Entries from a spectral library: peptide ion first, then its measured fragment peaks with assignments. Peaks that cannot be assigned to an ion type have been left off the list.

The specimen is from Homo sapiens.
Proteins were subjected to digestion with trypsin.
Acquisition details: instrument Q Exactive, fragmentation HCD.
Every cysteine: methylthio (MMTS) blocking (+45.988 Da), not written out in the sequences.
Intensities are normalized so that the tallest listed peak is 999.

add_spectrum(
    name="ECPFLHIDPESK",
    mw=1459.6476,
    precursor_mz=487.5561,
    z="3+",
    mz=[102.055, 110.071, 120.081, 129.102, 130.086, 147.112, 216.134, 234.144, 251.051, 366.176, 394.875, 413.206, 460.235, 469.748, 495.272, 543.284, 575.264, 591.806, 688.353, 723.374, 825.405],
    rel=[521, 613, 930, 884, 346, 578, 140, 999, 411, 213, 502, 475, 979, 157, 164, 213, 159, 161, 155, 423, 188],
    annotation=["a(1)", "immonium H", "immonium F", "y(1)-H2O", "y(1)-NH3", "y(1)", "y(2)-H2O", "y(2)", "a(2)", "int. HID", "y(10)+++", "y(7)++", "y(4)", "y(8)++", "int. PFLH", "y(9)++", "y(5)", "y(10)++", "y(6)", "int. PFLHID", "y(7)"]
)
How sure: 99%

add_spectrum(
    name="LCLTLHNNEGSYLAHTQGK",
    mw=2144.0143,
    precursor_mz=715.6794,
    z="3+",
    mz=[187.143, 197.127, 204.133, 215.137, 230.112, 235.092, 251.148, 252.109, 263.088, 285.653, 315.165, 332.192, 346.123, 364.137, 433.239, 552.288, 570.297, 641.334, 754.413, 778.362, 885.431, 917.479, 933.455, 1043.514, 1061.531, 1190.575],
    rel=[292, 86, 171, 89, 69, 994, 110, 170, 605, 78, 140, 159, 116, 95, 747, 328, 624, 999, 341, 497, 125, 142, 115, 125, 422, 128],
    annotation=["int. LT-CO", "int. LT-H2O", "y(2)", "int. LT", "int. TQ", "a(2)", "int. LH", "int. HN", "b(2)", "y(5)++", "y(3)-NH3", "y(3)", "int. CLT-H2O", "int. CLT", "y(4)", "y(5)-H2O", "y(5)", "y(6)", "y(7)", "y(14)++", "y(16)++", "y(8)", "y(17)-NH3++", "y(10)-H2O", "y(10)", "y(11)"]
)
How sure: 99%